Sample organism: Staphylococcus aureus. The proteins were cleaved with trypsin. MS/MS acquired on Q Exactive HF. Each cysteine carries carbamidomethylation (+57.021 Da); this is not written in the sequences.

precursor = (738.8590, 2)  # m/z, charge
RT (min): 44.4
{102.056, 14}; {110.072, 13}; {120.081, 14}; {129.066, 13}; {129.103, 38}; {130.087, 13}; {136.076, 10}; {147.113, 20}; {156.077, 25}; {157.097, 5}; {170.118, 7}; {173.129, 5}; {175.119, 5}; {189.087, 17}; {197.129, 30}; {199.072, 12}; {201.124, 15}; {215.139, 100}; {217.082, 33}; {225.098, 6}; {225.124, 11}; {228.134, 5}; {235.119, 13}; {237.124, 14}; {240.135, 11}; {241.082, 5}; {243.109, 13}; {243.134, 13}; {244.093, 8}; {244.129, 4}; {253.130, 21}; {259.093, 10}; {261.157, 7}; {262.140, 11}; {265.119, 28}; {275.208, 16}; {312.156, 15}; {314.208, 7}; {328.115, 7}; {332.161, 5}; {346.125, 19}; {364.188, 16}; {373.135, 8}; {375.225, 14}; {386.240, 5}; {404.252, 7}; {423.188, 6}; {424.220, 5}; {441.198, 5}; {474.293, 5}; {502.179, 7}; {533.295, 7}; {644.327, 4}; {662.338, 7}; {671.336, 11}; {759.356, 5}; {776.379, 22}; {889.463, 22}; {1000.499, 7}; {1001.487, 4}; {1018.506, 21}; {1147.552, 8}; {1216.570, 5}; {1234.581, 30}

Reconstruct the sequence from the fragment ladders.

Precursor: m/z 738.8590; charge: 2+; neutral mass: 1475.703 Da.

y series | from C-terminus | start H2O + H+ (19.018):
y1 147.113: +128.095 = K
y2 275.208: +128.095 = K
y3 404.252: +129.044 = E
y4 533.295: +129.043 = E
y5 662.338: +129.043 = E
y6 776.379: +114.041 = N
y7 889.463: +113.084 = L/I
y8 1018.506: +129.043 = E
y9 1147.552: +129.046 = E
y10 1234.581: +87.029 = S
Last y -> MH+ (whole peptide): 242.13 = possibly E + L/I, or K + N (order not shown)

These singly charged ions give only part of the sequence: <gap 242.13>SEELNEEEKK. Mass does not tell L from I, so L stands for either.

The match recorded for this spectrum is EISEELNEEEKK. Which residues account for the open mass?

242.13 = EI (calculated 242.127)
The whole peptide comes to 1475.699 Da, against 1475.703 measured.

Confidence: 99%
Ion assignments: 102.056 = a(1), 129.103 = y(1)-18, 130.087 = y(1)-17, 147.113 = y(1), 173.129 = int IS-28, 189.087 = int SE-28, 199.072 = int SE-18, 201.124 = int IS, 215.139 = a(2), 217.082 = int SE, 225.124 = b(2)-18, 228.134 = int LN, 241.082 = int EE-18, 243.134 = b(2), 244.093 = int NE, 259.093 = int EE, 275.208 = y(2), 312.156 = b(3)-18, 328.115 = int SEE-18, 346.125 = int SEE, 373.135 = int NEE, 386.240 = y(3)-18, 404.252 = y(3), 441.198 = b(4)-18, 502.179 = int NEEE, 533.295 = y(4), 644.327 = y(5)-18, 662.338 = y(5), 759.356 = y(6)-17, 776.379 = y(6), 889.463 = y(7), 1000.499 = y(8)-18, 1001.487 = y(8)-17, 1018.506 = y(8), 1147.552 = y(9), 1216.570 = y(10)-18, 1234.581 = y(10)